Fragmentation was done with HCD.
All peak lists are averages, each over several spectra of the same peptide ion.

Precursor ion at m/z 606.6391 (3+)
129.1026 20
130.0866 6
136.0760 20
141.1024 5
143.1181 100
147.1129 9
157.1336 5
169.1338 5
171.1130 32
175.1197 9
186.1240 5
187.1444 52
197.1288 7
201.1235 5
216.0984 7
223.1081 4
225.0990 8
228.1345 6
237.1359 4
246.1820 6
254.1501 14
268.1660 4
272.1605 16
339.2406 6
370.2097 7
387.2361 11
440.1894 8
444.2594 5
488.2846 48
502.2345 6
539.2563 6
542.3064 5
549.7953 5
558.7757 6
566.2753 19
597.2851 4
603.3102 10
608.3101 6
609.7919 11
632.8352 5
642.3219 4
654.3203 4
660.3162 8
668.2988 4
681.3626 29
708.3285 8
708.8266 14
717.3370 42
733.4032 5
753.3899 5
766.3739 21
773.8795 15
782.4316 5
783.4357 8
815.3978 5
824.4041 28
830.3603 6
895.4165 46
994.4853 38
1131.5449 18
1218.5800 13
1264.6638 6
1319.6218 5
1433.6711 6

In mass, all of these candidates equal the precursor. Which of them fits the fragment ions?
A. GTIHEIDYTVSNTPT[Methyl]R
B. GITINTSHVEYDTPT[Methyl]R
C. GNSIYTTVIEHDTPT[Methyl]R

B

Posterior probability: 0.99
Fragment matches: imm. Y at 136.08, a2 at 143.12, b2 at 171.11, y1 at 175.12, int(NT) at 216.10, int(SH) at 225.10, int(IN) at 228.13, int(HV) at 237.14, b3-H2O at 254.15, b3 at 272.16, y3-NH3 at 370.21, y3 at 387.24, int(NTSH) at 440.19, y4 at 488.28, y9++ at 566.28, y5 at 603.31, b11++ at 608.31, y10++ at 609.79, y11++ at 660.32, y12-H2O++ at 708.33, y12-NH3++ at 708.83, y12++ at 717.34, y6 at 766.37, y13++ at 773.88, y14-H2O++ at 815.40, y7 at 895.42, y8 at 994.49, y9 at 1131.54, y10 at 1218.58, y11 at 1319.62, y12 at 1433.67